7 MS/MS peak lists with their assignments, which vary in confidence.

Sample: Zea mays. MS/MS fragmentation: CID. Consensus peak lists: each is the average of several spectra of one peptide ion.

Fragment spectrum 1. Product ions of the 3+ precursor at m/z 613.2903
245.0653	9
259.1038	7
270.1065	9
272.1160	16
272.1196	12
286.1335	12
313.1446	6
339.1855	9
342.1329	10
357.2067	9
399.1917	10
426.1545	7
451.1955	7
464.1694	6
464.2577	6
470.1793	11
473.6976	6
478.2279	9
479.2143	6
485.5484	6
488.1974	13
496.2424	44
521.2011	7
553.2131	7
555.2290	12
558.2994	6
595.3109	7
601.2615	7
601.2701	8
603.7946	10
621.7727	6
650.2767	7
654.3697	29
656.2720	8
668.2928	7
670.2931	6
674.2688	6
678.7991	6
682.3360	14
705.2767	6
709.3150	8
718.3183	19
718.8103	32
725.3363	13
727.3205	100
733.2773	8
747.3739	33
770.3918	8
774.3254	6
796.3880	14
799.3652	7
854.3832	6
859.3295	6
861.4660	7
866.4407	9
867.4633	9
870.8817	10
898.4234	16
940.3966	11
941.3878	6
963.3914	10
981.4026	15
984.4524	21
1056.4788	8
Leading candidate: VDGLPDGAESTNSVPHDK
Assignment confidence: confident, 99%
Share of listed intensity explained: 46%
Residues the ladder does not order: V1-G3, D6-A8, H16-K18
Assignments:
m/z 399.1917: y3
m/z 496.2424: y4
m/z 595.3109: y5
m/z 682.3360: y6
m/z 796.3880: y7
m/z 984.4524: y9
m/z 678.7991: y13++
m/z 727.3205: y14++
m/z 272.1196: b3
m/z 725.3363: b8
m/z 854.3832: b9
m/z 941.3878: b10
m/z 478.2279: y4-H2O
m/z 479.2143: y4-NH3
m/z 670.2931: y13-NH3++
m/z 718.3183: y14-H2O++
m/z 718.8103: y14-NH3++
m/z 270.1065: int. PDG
m/z 286.1335: int. DGL
m/z 470.1793: int. PDGAE

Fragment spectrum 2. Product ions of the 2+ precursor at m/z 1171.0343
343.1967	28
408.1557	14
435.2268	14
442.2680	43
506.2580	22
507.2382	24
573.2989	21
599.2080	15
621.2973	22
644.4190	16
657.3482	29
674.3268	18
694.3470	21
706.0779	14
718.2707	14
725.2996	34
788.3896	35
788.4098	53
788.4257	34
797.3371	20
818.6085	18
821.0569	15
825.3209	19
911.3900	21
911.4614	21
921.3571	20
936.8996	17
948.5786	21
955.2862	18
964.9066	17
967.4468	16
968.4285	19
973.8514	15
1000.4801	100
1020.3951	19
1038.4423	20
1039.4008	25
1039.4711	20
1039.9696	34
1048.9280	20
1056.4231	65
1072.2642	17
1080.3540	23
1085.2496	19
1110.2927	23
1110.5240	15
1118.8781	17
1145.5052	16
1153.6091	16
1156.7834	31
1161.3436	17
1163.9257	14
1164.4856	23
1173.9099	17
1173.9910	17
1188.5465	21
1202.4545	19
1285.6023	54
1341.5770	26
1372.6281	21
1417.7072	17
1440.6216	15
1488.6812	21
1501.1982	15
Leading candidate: YTAAVDSSSSSPSTPDMGSAPAVR
Assignment confidence: probable, 90%
Share of listed intensity explained: 34%
Residues the ladder does not order: Y1-V5, S13-T14, P15-D16, G18-A20, P21-R24
Assignments:
m/z 442.2680: y4
m/z 657.3482: y7
m/z 788.4098: y8
m/z 1000.4801: y10
m/z 1188.5465: y12
m/z 1285.6023: y13
m/z 1372.6281: y14
m/z 506.2580: b5
m/z 621.2973: b6
m/z 1056.4231: b11
m/z 1341.5770: b14
m/z 1038.4423: b11-H2O
m/z 343.1967: int. TAAV

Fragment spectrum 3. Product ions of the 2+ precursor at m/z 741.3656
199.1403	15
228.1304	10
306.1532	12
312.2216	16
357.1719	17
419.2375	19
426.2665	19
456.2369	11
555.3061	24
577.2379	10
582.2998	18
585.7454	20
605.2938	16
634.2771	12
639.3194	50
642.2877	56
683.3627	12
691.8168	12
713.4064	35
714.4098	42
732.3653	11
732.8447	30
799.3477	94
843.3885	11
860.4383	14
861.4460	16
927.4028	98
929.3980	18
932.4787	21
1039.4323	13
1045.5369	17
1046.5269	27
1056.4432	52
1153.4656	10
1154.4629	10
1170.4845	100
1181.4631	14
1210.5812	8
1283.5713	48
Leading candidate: VVINEQC[Carbamidomethyl]GYLMR
Assignment confidence: confident, 99%
Share of listed intensity explained: 75%
Residues the ladder does not order: M11-R12
Assignments:
m/z 306.1532: y2
m/z 419.2375: y3
m/z 582.2998: y4
m/z 639.3194: y5
m/z 799.3477: y6
m/z 927.4028: y7
m/z 1056.4432: y8
m/z 1170.4845: y9
m/z 585.7454: y9++
m/z 1283.5713: y10
m/z 642.2877: y10++
m/z 691.8168: y11++
m/z 199.1403: b2
m/z 312.2216: b3
m/z 426.2665: b4
m/z 555.3061: b5
m/z 683.3627: b6
m/z 843.3885: b7
m/z 1153.4656: y9-NH3
m/z 577.2379: y9-NH3++
m/z 732.8447: precursor-NH3++
m/z 228.1304: int. IN
m/z 357.1719: int. INE
m/z 456.2369: int. VINE
m/z 1154.4629: y9-NH3 iso1

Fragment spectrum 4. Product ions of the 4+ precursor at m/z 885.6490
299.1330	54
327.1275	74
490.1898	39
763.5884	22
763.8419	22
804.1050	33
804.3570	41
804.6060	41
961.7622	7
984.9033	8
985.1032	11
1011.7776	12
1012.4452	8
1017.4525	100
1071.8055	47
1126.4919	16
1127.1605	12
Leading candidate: YYYPAMC[Carbamidomethyl]SNHQDENSALLHYIQTHQDNVK
Assignment confidence: possible, 60%
Assignments:
m/z 985.1032: y25+++
m/z 1017.4525: y26+++
m/z 1071.8055: y27+++
m/z 804.1050: y27++++
m/z 327.1275: b2
m/z 490.1898: b3
m/z 299.1330: a2
m/z 804.3570: y27++++ iso1
m/z 804.6060: y27++++ iso2

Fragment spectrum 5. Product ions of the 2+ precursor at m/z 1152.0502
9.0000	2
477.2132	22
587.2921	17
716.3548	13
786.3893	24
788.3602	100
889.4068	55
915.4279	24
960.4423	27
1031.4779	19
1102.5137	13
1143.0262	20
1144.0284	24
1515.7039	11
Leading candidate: VTGITDGAAEGTQAAATPDVC[Carbamidomethyl]AAR
Assignment confidence: probable, 90%
Share of listed intensity explained: 90%
Residues the ladder does not order: V1-D6, G7-A9, G11-Q13, P18-V20, C21-R24
Assignments:
m/z 477.2132: y4
m/z 788.3602: y7
m/z 889.4068: y8
m/z 960.4423: y9
m/z 1031.4779: y10
m/z 1102.5137: y11
m/z 587.2921: b6
m/z 786.3893: b9
m/z 915.4279: b10
m/z 1515.7039: b17
m/z 1143.0262: precursor-H2O++

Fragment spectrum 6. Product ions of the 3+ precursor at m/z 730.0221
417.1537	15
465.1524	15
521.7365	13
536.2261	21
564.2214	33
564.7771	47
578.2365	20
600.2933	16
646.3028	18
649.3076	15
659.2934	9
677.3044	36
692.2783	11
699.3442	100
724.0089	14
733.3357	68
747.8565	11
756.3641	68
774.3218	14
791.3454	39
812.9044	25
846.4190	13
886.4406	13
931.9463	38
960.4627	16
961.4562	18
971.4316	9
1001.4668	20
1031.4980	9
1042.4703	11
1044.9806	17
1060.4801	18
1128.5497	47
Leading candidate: VSDDFINPTAPANISTSSHSK
Assignment confidence: confident, 99%
Share of listed intensity explained: 90%
Residues the ladder does not order: P8-T9, T16-K21
Assignments:
m/z 646.3028: y6
m/z 733.3357: y7
m/z 846.4190: y8
m/z 960.4627: y9
m/z 1031.4980: y10
m/z 1128.5497: y11
m/z 564.7771: y11++
m/z 600.2933: y12++
m/z 699.3442: y14++
m/z 756.3641: y15++
m/z 812.9044: y16++
m/z 886.4406: y17++
m/z 1001.4668: y19++
m/z 1044.9806: y20++
m/z 417.1537: b4
m/z 564.2214: b5
m/z 677.3044: b6
m/z 791.3454: b7
m/z 1060.4801: b10
m/z 747.8565: y15-NH3++
m/z 659.2934: b6-H2O
m/z 774.3218: b7-NH3
m/z 971.4316: b9-H2O
m/z 1042.4703: b10-H2O
m/z 536.2261: a5
m/z 649.3076: a6
m/z 724.0089: precursor-H2O+++
m/z 465.1524: int. SDDF
m/z 961.4562: y9 iso1

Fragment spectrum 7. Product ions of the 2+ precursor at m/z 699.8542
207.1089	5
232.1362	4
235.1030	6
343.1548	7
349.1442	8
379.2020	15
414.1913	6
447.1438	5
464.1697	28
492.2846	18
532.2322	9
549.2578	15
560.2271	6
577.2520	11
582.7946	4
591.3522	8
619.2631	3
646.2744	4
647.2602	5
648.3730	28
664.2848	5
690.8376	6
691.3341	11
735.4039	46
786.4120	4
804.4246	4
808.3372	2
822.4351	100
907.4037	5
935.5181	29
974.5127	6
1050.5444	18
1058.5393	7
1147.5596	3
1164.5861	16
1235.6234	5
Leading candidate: YANDLSSGVIFGR
Assignment confidence: confident, 99%
Share of listed intensity explained: 94%
Residues the ladder does not order: G12-R13
Assignments:
m/z 232.1362: y2
m/z 379.2020: y3
m/z 492.2846: y4
m/z 591.3522: y5
m/z 648.3730: y6
m/z 735.4039: y7
m/z 822.4351: y8
m/z 935.5181: y9
m/z 1050.5444: y10
m/z 1164.5861: y11
m/z 582.7946: y11++
m/z 1235.6234: y12
m/z 235.1030: b2
m/z 349.1442: b3
m/z 464.1697: b4
m/z 577.2520: b5
m/z 664.2848: b6
m/z 808.3372: b8
m/z 907.4037: b9
m/z 804.4246: y8-H2O
m/z 1147.5596: y11-NH3
m/z 447.1438: b4-NH3
m/z 560.2271: b5-NH3
m/z 646.2744: b6-H2O
m/z 647.2602: b6-NH3
m/z 207.1089: a2
m/z 549.2578: a5
m/z 690.8376: precursor-H2O++
m/z 691.3341: precursor-NH3++
m/z 343.1548: int. NDL
m/z 414.1913: int. ANDL